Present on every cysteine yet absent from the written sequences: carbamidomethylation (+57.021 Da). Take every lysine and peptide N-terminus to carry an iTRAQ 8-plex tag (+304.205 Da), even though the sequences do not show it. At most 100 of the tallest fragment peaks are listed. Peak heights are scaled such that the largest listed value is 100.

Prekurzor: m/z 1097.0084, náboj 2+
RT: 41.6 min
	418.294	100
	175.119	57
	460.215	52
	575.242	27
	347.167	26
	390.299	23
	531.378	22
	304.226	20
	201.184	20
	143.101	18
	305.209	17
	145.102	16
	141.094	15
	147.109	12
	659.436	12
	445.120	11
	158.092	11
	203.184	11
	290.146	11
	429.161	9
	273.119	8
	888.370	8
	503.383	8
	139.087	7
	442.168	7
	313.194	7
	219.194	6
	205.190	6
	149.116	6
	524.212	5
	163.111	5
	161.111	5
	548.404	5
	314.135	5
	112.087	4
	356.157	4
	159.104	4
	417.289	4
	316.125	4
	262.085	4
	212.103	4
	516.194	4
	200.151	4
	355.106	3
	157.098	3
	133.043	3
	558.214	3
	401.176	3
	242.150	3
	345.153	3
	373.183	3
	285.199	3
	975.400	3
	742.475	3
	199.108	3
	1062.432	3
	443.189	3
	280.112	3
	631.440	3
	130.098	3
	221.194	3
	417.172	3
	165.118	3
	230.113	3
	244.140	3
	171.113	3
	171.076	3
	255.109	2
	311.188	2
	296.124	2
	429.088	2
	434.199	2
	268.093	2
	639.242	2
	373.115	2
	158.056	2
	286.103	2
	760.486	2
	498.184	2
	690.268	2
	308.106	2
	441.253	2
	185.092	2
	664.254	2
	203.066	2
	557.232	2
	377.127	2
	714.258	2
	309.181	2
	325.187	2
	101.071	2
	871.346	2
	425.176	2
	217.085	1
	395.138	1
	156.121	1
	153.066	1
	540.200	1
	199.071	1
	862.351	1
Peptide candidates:
#1 LLQTCFSSPTDDSM[Oxidation]DR (confidence 99%)
Modifications: oxidation on M14; Matched intensity: 56%; Bond coverage: 8 of 15; Protein match: Hsp70-binding protein 1 (Hspbp1, Q6IMX7); Location: 342-357; Measured neutral mass: 2192.002 Da; Order taken from the database: C5-D11, S13-M14
Fragment annotation:
101.071 immonium Q
112.087 immonium R-NH3
133.043 immonium C(cam)
158.092 y1-NH3
175.119 y1
273.119 y2-NH3
290.146 y2
296.124 PTD-H2O internal
305.209 cleaved tag
314.135 PTD internal
373.183 y3-CH4SO
377.127 CFS-H2O internal
390.299 a1
395.138 CFS internal
418.294 b1
429.161 PTDD internal
460.215 y4-CH4SO
503.383 a2
516.194 PTDDS internal
524.212 y4
531.378 b2
575.242 y5-CH4SO
631.440 a3
639.242 y5
659.436 b3
690.268 y6-CH4SO
742.475 b4-H2O
760.486 b4
888.370 y15 2+
975.400 y9-CH4SO
1062.432 y10-CH4SO

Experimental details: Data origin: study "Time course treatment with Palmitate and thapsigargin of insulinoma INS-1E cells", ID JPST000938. This sample is of Rattus rattus origin. Sample conditions: material: INS-1E insulinoma cells; strain: INS-1E. The protein sample was treated with trypsin for digestion. Tandem mass spectra were obtained on LTQ Orbitrap Velos by means of HCD fragmentation.